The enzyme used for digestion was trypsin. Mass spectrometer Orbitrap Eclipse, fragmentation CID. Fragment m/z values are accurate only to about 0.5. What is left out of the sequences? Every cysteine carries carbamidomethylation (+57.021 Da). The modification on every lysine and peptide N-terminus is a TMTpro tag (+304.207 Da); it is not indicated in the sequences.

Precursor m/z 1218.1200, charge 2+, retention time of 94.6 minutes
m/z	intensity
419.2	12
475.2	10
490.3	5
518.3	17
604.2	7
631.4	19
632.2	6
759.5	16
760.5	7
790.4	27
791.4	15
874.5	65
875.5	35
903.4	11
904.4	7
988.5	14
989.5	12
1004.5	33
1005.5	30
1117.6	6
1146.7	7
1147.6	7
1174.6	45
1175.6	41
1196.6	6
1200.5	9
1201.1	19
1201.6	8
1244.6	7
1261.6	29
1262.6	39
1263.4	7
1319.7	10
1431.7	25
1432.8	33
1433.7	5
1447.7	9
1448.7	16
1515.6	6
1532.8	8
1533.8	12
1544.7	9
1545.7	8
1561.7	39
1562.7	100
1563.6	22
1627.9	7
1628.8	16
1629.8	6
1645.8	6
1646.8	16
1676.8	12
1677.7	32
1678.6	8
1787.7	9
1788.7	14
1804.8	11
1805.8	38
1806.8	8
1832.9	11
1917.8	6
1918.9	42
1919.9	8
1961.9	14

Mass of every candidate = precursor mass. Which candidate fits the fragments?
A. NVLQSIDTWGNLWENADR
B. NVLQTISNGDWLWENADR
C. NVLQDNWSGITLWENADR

NVLQDNWSGITLWENADR, choice C. Matched fragment ions of the b and y series: 14 for A, 15 for B and 22 for C.

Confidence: 0.99
Identified fragments: b5 = 874.5, y10 or b7 = 1174.6, y13 = 1561.7, b5 iso1 = 875.5, y8 = 1004.5, y11 or b8 = 1261.6, y6 = 790.4, b10 = 1431.7, b3 = 631.4, b2 = 518.3, b12-NH3 = 1628.8, b4 = 759.5, y6 iso1 = 791.4, b6 = 988.5, b1 = 419.2, y14 = 1676.8, y15 = 1804.8, y7 = 903.4, y4 = 475.2, y13-NH3 = 1544.7, y15-NH3 = 1787.7, y12 = 1447.7, y13-NH3 iso1 = 1545.7, b11 = 1532.8, y7 iso1 = 904.4, y5 = 604.2, b12-H2O = 1627.9, b4 iso1 = 760.5, a7 = 1146.7, b12 = 1645.8, b12-NH3 iso1 = 1629.8, y16 = 1917.8, b3 iso1 = 632.2, b11-NH3 = 1515.6, y9 = 1117.6, a2 = 490.3